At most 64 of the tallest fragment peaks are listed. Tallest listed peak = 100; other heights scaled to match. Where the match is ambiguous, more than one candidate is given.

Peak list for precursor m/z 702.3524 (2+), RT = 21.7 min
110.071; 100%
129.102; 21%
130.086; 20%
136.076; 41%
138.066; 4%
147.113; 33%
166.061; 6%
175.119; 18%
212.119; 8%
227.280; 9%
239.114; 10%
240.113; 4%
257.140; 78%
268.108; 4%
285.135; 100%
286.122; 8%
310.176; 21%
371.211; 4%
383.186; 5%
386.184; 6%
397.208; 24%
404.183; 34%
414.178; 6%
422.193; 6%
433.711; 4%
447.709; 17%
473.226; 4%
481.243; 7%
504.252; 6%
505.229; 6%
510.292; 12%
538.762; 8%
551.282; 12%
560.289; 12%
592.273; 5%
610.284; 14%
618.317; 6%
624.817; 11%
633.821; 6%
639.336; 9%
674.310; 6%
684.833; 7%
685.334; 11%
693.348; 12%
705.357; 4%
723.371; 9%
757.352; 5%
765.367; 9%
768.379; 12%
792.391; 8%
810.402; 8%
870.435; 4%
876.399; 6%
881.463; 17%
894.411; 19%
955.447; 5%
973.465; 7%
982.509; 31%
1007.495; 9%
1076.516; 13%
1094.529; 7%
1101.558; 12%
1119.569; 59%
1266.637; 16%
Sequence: HFHTIEELSYK
P(correct): 99%
PTMs: none; Formula: C65H94N16O19; Precursor error: +1.5 ppm; Explained intensity: 83%; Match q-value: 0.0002; Cleavage: one end was not made by the enzyme
Fragment annotation: 110.071: H immonium, 129.102: y1-H2O+, 130.086: y1-NH3+, 136.076: Y immonium, 147.113: y1+, 239.114: int HT, 257.140: a2+, 285.135: b2+, 310.176: y2+, 383.186: b6++, 386.184: int FHT, 397.208: y3+, 404.183: b3-H2O+, 422.193: b3+, 447.709: b7++, 473.226: int TIEE, 481.243: int HTIE, 504.252: b8++, 505.229: b4-H2O+, 510.292: y4+, 538.762: b9-H2O++, 551.282: y9-H2O++, 560.289: y9++, 618.317: b5-H2O+, 624.817: y10-H2O++, 633.821: y10++, 639.336: y5+, 693.348: precursor-H2O++, 765.367: b6+, 768.379: y6+, 876.399: b7-H2O+, 881.463: y7+, 894.411: b7+, 982.509: y8+, 1007.495: b8+, 1076.516: b9-H2O+, 1094.529: b9+, 1101.558: y9-H2O+, 1119.569: y9+, 1266.637: y10+

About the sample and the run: Enzyme: trypsin. Fragmentation by HCD.